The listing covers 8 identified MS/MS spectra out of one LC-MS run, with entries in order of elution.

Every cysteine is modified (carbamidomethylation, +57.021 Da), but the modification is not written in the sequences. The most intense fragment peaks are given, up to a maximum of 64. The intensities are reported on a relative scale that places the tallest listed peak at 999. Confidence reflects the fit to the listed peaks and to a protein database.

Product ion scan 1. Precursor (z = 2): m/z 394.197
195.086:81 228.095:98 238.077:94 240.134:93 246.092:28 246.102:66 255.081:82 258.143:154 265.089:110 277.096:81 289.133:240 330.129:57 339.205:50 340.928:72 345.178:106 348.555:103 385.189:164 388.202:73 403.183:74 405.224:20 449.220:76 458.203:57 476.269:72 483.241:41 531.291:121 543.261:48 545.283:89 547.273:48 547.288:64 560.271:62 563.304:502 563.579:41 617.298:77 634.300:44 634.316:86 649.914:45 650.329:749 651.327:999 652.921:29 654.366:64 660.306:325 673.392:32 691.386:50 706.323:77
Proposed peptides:
* HSSAVMR, confident, 99%
Chemical formula: C31H54N12O10S; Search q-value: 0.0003; Protein: Protein FlaF (flaF, P21295); Residues: 70-76; Observed mass: 786.379 Da
Labelled peaks: 650.33 = y6 | 563.30 = y5 | 289.13 = y2-17 | 385.19 = precursor-18(2+) | 258.14 = internal SAV | 345.18 = internal SSAV | 240.13 = internal SAV-18 | 545.28 = y5-18 | 388.20 = y3-17 | 476.27 = y4 | 405.22 = y3

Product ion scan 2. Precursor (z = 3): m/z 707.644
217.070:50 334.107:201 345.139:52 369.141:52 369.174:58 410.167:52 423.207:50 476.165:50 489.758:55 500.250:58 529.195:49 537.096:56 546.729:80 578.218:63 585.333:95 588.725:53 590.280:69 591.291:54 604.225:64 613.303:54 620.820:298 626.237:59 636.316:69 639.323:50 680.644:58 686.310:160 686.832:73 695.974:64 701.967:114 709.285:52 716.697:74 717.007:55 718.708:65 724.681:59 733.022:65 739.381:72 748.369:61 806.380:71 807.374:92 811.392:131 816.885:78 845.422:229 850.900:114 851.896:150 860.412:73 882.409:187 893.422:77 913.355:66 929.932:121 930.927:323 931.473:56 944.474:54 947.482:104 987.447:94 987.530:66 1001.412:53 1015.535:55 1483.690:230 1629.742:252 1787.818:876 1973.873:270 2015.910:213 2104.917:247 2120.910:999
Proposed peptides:
* M(+15.99)DASAEQTDAHSFEALEPR, probable, 90%
Chemical formula: C87H133N25O35S; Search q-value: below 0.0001; Protein: Catalase-peroxidase (katG, O31066); Residues: 558-576; Observed mass: 2119.910 Da
Labelled peaks: 2120.91 = precursor | 1787.82 = y16 | 1973.87 = y18 | 1629.74 = y14 | 1483.69 = y13-17 | 334.11 = b3 | 686.31 = precursor-64(3+) | 929.93 = y17(2+) | 850.90 = y15(2+) | 701.97 = precursor-17(3+) | 585.33 = y5 | 987.45 = y18(2+) | 686.83 = y12(2+) | 806.38 = y14-18(2+) | 636.32 = y11(2+) | 578.22 = b11-18(2+) | 345.14 = internal QTD

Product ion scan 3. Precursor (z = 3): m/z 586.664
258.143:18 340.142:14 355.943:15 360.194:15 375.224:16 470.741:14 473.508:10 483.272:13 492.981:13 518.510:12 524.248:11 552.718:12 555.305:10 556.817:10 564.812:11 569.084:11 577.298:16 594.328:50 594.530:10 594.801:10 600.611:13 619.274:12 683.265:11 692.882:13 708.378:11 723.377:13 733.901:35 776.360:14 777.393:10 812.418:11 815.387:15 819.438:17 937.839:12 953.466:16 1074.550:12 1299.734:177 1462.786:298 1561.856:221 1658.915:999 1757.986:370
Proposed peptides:
* VPVYIDRPTTQIVEK, probable, 90%
Chemical formula: C80H132N20O24; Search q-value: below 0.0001; Protein: Articulin (CCNA_00711, A0A0H3C5D9); Residues: 64-78; Observed mass: 1756.970 Da
Labelled peaks: 1658.92 = y14 | 1757.99 = precursor | 1462.79 = y12 | 1561.86 = y13 | 1299.73 = y11 | 258.14 = y2-18 | 375.22 = y3 | 360.19 = internal PVY | 723.38 = y12-17(2+)

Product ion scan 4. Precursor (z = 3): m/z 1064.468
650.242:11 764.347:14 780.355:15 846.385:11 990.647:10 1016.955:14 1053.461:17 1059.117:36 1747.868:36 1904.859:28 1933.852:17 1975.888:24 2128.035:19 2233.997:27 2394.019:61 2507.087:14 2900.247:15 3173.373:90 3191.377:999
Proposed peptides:
* QYYETICGGSGAGPDFAGTDAVQTHMTNSR, probable, 90%
Chemical formula: C133H199N39O49S2; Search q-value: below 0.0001; Protein: N-methylhydantoinase HyuB (CCNA_02454, A0A0H3C9T9); Residues: 1051-1080; Observed mass: 3190.382 Da
Labelled peaks: 3191.38 = precursor | 2394.02 = y24 | 1904.86 = y18 | 2234.00 = y23 | 1975.89 = y19 | 2900.25 = y28 | 780.36 = b6-18 | 1016.96 = y20(2+) | 2507.09 = y25 | 846.39 = y7

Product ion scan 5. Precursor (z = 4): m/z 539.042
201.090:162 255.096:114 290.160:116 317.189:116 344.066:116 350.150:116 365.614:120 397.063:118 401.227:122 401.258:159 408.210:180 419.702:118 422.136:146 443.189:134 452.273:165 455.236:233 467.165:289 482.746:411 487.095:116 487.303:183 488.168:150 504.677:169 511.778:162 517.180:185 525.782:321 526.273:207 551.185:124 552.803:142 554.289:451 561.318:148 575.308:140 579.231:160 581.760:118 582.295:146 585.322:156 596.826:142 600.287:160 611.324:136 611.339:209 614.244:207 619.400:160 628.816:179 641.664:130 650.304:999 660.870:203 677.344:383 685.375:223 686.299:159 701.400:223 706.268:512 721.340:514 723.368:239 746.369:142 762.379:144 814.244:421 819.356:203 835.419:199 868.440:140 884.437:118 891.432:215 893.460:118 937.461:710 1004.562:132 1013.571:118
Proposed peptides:
* VIVTHLHPDHIGLAGWMTR, probable, 90%
Chemical formula: C98H153N29O24S; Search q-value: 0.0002; Protein: Zinc metallohydrolase, glyoxalase II family (CCNA_00399, A0A0H3C3I8); Residues: 101-119; Observed mass: 2152.139 Da
Labelled peaks: 650.30 = y5 | 721.34 = y6 | 677.34 = y12(2+) | 685.38 = y18(3+) | 628.82 = y11(2+) | 575.31 = b10(2+)

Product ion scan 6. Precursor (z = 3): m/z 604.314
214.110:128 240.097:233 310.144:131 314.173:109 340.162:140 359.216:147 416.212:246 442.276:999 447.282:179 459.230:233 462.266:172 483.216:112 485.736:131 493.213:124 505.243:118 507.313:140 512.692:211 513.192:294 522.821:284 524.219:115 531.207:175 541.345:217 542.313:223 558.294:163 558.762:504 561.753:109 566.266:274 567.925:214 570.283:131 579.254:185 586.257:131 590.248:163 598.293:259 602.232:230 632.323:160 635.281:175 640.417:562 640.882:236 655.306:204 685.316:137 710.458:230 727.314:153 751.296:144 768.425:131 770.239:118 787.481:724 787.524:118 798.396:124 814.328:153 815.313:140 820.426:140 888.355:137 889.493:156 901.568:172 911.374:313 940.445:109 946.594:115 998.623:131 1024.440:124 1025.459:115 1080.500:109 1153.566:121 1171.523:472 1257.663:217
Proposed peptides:
* GGQGCAAPDPIFVVGLPR, probable, 90%
Chemical formula: C80H127N23O23S; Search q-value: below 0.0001; Protein: Tetratricopeptide repeat family protein (CCNA_03228, A0A0H3CBU7); Residues: 413-430; Observed mass: 1809.920 Da
Labelled peaks: 442.28 = y4 | 787.48 = y7 | 640.42 = y6 | 1171.52 = b12 | 911.37 = b10 | 513.19 = b6-18 | 640.88 = y12(2+) | 602.23 = b7 | 541.35 = y5 | 531.21 = b6 | 814.33 = b9 | 1024.44 = b11

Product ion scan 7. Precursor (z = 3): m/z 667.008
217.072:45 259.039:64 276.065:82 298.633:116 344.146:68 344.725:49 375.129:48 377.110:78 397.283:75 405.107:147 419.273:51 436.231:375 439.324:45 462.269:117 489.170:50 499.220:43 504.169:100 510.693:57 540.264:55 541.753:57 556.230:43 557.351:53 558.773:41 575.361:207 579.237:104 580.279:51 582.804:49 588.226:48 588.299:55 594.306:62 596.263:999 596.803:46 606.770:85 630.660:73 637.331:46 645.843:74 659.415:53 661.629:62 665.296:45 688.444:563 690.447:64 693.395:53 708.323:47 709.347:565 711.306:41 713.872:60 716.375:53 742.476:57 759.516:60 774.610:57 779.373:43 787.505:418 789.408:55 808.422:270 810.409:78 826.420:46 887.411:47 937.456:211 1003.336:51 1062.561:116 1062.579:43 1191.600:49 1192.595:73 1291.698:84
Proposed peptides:
* KYGILLVCDEVICGFGR, confident, 99%
Chemical formula: C89H143N23O25S2; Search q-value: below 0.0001; Protein: Acetyl ornithine aminotransferase (CCNA_03233, A0A0H3CBV1); Residues: 255-271; Observed mass: 1998.002 Da
Labelled peaks: 596.26 = y5 | 709.35 = y6 | 688.44 = b6 | 787.51 = b7 | 436.23 = y4 | 808.42 = y7 | 937.46 = y8 | 575.36 = b5 | 405.11 = internal CDE | 462.27 = b4 | 298.63 = y5(2+) | 1062.56 = b9 | 579.24 = y5-17 | 606.77 = y10(2+) | 276.07 = internal CD | 397.28 = internal GILL | 645.84 = b11(2+) | 344.15 = internal DEV | 759.52 = a7 | 557.35 = b5-18 | 344.73 = b6(2+) | 1191.60 = b10 | 637.33 = b11-17(2+)

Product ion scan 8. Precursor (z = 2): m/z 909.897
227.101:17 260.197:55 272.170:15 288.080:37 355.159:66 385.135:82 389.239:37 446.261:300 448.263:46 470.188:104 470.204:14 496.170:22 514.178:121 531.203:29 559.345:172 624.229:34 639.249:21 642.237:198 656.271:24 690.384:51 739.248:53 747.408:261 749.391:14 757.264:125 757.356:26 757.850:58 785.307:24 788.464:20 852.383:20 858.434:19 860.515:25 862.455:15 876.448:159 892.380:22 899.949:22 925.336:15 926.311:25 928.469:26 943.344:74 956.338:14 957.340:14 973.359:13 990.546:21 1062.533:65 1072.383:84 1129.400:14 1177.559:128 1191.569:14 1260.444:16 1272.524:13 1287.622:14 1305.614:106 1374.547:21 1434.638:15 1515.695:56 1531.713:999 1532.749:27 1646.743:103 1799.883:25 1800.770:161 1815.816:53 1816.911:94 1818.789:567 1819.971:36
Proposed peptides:
* DGDPEQDWEGMIGELK, confident, 99%
Chemical formula: C77H115N19O30S; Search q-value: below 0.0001; Protein: Non-specific DNA-binding protein Dps/iron-binding ferritin-like antioxidant protein/ferroxidase (CCNA_02966, A0A0H3CBW7); Residues: 94-109; Observed mass: 1817.779 Da
Labelled peaks: 1531.71 = y13 | 1818.79 = precursor | 446.26 = y4 | 747.41 = y7 | 642.24 = b6 | 559.35 = y5 | 876.45 = y8 | 1177.56 = y10 | 757.26 = b7 | 514.18 = b5 | 1305.61 = y11 | 470.19 = internal DPEQ | 1646.74 = y14 | 1072.38 = b9 | 385.14 = b4 | 943.34 = b8 | 355.16 = internal PEQ | 1062.53 = y9 | 757.85 = y13-17(2+) | 260.20 = y2 | 739.25 = b7-18 | 690.38 = y6 | 389.24 = y3 | 288.08 = b3 | 624.23 = b6-18 | 757.36 = y13-18(2+) | 926.31 = b8-17 | 656.27 = internal PEQDW | 785.31 = internal PEQDWE | 496.17 = b5-18 | 852.38 = y15(2+) | 858.43 = y8-18 | 227.10 = internal PE | 1260.44 = b11 | 925.34 = b8-18 | 1129.40 = b10

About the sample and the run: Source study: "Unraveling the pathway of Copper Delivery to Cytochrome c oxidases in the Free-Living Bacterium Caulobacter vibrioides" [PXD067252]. The specimen is from Caulobacter vibrioides NA1000. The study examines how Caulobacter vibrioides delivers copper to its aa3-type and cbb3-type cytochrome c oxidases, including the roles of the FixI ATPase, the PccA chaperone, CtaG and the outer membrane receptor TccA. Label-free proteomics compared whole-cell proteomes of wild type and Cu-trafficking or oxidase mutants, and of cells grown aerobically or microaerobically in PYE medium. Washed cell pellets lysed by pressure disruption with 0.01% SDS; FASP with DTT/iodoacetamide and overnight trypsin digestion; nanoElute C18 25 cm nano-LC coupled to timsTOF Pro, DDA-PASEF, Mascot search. The sample was digested using trypsin. Instrument used: timsTOF Pro.